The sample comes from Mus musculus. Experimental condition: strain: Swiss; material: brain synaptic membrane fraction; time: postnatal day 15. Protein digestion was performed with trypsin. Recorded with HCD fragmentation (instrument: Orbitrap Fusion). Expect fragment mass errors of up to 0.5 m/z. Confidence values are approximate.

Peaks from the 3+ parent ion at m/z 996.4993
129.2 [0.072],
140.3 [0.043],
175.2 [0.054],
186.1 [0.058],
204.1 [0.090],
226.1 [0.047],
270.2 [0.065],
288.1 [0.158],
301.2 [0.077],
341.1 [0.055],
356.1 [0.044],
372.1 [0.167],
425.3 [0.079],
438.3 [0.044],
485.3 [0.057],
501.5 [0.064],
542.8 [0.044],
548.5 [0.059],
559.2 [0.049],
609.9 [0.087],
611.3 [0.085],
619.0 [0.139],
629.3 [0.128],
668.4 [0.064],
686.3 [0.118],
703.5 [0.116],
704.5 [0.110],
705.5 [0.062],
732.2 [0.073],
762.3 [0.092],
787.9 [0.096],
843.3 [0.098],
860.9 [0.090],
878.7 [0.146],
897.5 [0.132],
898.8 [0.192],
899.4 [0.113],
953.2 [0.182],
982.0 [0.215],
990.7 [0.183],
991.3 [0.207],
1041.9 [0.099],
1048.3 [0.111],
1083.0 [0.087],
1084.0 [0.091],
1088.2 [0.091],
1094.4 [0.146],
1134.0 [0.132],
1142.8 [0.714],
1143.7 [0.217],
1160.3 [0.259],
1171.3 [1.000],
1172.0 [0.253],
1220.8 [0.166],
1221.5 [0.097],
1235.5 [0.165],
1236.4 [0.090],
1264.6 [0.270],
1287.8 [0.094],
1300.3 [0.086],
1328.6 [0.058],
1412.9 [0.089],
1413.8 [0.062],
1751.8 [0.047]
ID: SSGTGASVGPPQPSDQDTLVQRAEHIPAGK, 0.90
PTMs: none
Mass error: +0.5 ppm
Matched intensity: 44%
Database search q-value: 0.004
Taxon: Mus musculus
Assignments: 129.2: y1-H2O, 175.2: b2, 186.1: y2-H2O, 204.1: y2, 372.1: y4 or b5-H2O, 485.3: y5, 629.3: b8-H2O, 686.3: b9-H2O, 762.3: y21+++, 843.3: y24+++, 990.7: parent-H2O+++, 1084.0: b22++, 1094.4: y20++, 1134.0: y21-NH3++ or y21-H2O++, 1142.8: y21++, 1171.3: y22++, 1220.8: y23++, 1264.6: y24++, 1328.6: y26++